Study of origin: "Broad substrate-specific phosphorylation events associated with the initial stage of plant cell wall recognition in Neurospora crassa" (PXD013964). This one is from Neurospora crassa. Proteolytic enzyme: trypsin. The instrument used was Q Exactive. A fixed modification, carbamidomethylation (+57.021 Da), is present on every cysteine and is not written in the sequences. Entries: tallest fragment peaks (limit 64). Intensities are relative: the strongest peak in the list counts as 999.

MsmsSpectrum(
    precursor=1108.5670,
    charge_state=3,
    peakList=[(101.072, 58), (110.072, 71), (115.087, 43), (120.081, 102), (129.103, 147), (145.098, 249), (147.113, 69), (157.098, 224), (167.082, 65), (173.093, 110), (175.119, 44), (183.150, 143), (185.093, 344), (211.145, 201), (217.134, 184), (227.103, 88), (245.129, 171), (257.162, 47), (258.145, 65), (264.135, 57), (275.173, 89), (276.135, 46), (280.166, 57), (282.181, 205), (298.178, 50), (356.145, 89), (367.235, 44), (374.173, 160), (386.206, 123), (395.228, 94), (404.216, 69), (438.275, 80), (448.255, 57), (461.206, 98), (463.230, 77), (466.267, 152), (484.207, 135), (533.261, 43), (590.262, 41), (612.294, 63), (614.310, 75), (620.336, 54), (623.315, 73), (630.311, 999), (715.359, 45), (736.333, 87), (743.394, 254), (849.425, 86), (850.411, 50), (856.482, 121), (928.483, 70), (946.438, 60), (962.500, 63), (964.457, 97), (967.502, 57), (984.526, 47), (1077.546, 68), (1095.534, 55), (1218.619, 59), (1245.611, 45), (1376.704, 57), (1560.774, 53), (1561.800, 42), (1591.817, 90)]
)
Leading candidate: TAPSPLAPVEHPFSSTIPFESFQLLPEEQK
Certainty: fairly high
PTMs: none | Calculated mass: 3322.6762 Da | Precursor mass error: +0.9 ppm | Intensity explained: 60% | Organism: Neurospora crassa | Specificity: one end was not made by the enzyme
Peaks accounted for:
101.072: immonium Q
110.072: immonium H
120.081: immonium F
129.103: y1-H2O
145.098: a2
147.113: y1
173.093: b2
257.162: y2-H2O
258.145: y2-NH3
275.173: y2
280.166: int(SPL-H2O)
282.181: int(PLA)
298.178: int(SPL)
356.145: int(PEE)
374.173: int(PFE)
386.206: y3-H2O
395.228: int(PSPL)
404.216: y3
461.206: int(PFES)
463.230: int(PVEH)
466.267: int(PSPLA)
484.207: int(PEEQ)
533.261: y4
612.294: y5-H2O
620.336: b7-H2O
630.311: y5
736.333: int(PFESFQ)
743.394: y6
856.482: y7
967.502: y8-NH3
984.526: y8
1245.611: y21++
1591.817: y13